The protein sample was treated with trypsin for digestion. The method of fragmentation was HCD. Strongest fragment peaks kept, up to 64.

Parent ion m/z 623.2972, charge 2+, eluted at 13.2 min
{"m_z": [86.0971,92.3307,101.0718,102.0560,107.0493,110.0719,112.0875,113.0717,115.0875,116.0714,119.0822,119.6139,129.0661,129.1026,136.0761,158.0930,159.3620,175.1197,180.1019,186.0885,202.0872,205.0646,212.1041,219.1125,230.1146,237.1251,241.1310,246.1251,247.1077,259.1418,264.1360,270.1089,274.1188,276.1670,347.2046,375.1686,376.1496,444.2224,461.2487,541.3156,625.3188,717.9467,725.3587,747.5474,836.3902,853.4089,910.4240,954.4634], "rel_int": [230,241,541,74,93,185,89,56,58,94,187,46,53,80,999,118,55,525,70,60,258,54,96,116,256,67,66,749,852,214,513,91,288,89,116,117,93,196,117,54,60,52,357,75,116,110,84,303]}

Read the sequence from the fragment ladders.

Charge 2+ and m/z 623.2972 put the neutral mass of the precursor at 1244.580 Da.

With water plus a proton (19.018) as the starting point, the y ladder from the C-terminus reads:
y1 175.1197: +156.1019 = R
y2 276.1670: +101.0473 = T
y3 347.2046: +71.0376 = A
y4 461.2487: +114.0441 = N
y6 725.3587: +264.1100 = maybe T + Y; order not shown
y7 853.4089: +128.0502 = Q
y8 954.4634: +101.0545 = T
From: last y ion; to: whole peptide (MH+); difference: 291.12 = maybe Q + Y; order not shown

Combined: [291.12 Da]TQ[264.1100 Da]NATR. These steps give only the mass of each gap.

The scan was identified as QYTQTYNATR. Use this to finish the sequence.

QY accounts for the 291.12 gap (calc. 291.122).
TY accounts for the 264.1100 gap (calc. 264.111).
Total: 1244.579 Da calculated, 1244.580 Da from the precursor.

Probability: 99%
Peak identities:
Imm-Y 136.0761
a1 101.0718
y1 175.1197
a2 264.1360
y6 725.3587
y8 954.4634
b2-H2O 274.1188
internal TQ 230.1146
y2-NH3 259.1418
y4-NH3 444.2224
y1-NH3 158.0930
b3-H2O 375.1686
y4 461.2487
y7-NH3 836.3902
y3 347.2046
y7 853.4089
internal TQ-H2O 212.1041
b3-NH3 376.1496
y2 276.1670
Imm-R-NH3 112.0875
internal NA 186.0885